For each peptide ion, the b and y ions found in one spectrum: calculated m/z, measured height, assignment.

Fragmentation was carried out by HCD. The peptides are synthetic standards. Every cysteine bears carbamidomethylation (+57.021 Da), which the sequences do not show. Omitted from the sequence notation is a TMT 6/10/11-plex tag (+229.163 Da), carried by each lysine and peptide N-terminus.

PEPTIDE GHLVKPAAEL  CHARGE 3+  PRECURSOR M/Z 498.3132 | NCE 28
132.1019 3 y1
261.1445 2 y2
269.1710 6 b3 2+
318.7052 6 b4 2+
424.2506 10 b2
497.3341 100 b5 2+
500.2715 21 y5
537.3347 6 b3
581.3790 5 b7 2+
616.8976 14 b8 2+
636.4031 2 b4
681.4189 13 b9 2+
857.5294 6 y6

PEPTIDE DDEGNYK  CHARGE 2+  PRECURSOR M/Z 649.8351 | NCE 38
345.1971 47 b1
376.2757 57 y1
460.2241 100 b2
539.3391 36 y2
589.2667 39 b3
646.2881 14 b4
653.3820 14 y3
710.4034 44 y4
760.3311 43 b5
839.4460 50 y5
923.3944 30 b6
954.4730 37 y6

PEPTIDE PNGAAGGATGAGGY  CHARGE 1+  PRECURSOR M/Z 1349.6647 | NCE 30
441.2659 31 b2
498.2874 23 b3
569.3245 93 b4
640.3616 100 b5
697.3831 41 b6
754.4045 51 b7
825.4417 66 b8
926.4893 57 b9
983.5108 44 b10
1054.5479 49 b11
1111.5693 17 b12
1168.5908 18 b13

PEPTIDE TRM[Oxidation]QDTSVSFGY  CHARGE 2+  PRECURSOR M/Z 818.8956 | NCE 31
182.0812 30 y1
239.1026 52 y2
331.2179 2 b1
386.1711 19 y3
473.2031 10 y4
487.3190 5 b2
489.7474 8 b6 2+
533.2634 40 b7 2+
582.7977 42 b8 2+
626.3137 100 b9 2+
699.8479 29 b10 2+
728.3586 49 b11 2+
760.3512 3 y7
762.4130 2 b4
877.4399 14 b5
978.4876 2 b6
1065.5197 12 b7
1164.5880 17 b8
1251.6201 19 b9
1398.6885 5 b10

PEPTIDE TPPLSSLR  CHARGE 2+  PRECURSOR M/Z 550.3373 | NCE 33
175.1190 37 y1
288.2030 4 y2
331.2179 97 b1
336.7056 4 y6 2+
375.2350 2 y3
385.2320 23 y7 2+
428.2707 1 b2
462.2671 2 y4
575.3511 2 y5
638.4075 9 b4
672.4039 9 y6
725.4395 8 b5
769.4567 100 y7
812.4716 14 b6
925.5556 8 b7

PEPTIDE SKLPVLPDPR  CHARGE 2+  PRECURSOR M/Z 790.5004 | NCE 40
175.1190 28 y1
272.1717 100 y2
317.2022 2 b1
492.3363 2 b5 2+
548.8784 1 b6 2+
674.4601 18 b2
787.5442 14 b3
884.5970 2 b4
983.6653 7 b5
1096.7494 4 b6
1308.8291 8 b8

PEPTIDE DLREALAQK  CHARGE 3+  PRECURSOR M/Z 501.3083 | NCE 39
252.6708 4 y2 2+
288.1894 2 y3 2+
307.6948 25 b3 2+
345.1971 78 b1
372.2161 17 b4 2+
376.2757 47 y1
407.7346 16 b5 2+
458.2812 11 b2
464.2767 13 b6 2+
499.7953 11 b7 2+
504.3343 35 y2
522.8218 3 y7 2+
563.8245 9 b8 2+
575.3714 41 y3
579.3638 100 y8 2+
614.3823 1 b3
688.4555 8 y4
743.4249 1 b4
759.4926 6 y5
814.4620 1 b5
888.5352 4 y6
927.5461 2 b6
998.5832 2 b7
1126.6418 1 b8

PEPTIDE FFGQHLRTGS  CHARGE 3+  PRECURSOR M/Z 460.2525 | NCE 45
106.0499 10 y1
264.1190 4 y3
335.6852 6 y6 2+
377.2386 100 b1
420.2201 19 y4
524.3070 37 b2
533.3042 45 y5
581.3285 34 b3
670.3631 12 y6
709.3871 16 b4
855.4431 3 y8

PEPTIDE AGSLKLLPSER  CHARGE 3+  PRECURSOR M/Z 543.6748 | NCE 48
175.1190 100 y1
244.6268 1 y4 2+
301.2073 17 b1
304.1616 7 y2
358.2288 12 b2
391.1936 4 y3
445.2608 33 b3
458.3050 91 b5 2+
488.2463 41 y4
514.8470 38 b6 2+
536.3398 3 y7 2+
558.3448 16 b4
571.3891 14 b7 2+
601.3304 13 y5
663.4315 1 b9 2+
664.9086 3 y10 2+
714.4145 10 y6
727.9528 2 b10 2+